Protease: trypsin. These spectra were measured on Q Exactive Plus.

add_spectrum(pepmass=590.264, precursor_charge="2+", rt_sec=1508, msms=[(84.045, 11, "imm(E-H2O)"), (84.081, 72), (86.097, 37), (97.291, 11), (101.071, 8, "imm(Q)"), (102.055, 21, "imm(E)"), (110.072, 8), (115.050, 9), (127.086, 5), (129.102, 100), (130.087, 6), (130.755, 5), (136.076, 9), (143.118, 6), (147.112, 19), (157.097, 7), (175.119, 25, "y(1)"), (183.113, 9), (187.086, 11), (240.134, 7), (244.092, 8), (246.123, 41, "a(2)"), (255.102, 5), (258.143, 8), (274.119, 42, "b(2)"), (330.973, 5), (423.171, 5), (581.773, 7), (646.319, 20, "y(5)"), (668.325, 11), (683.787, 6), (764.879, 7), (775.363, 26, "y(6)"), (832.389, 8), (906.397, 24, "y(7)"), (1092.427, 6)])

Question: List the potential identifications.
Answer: SWMESQQQR [0.98]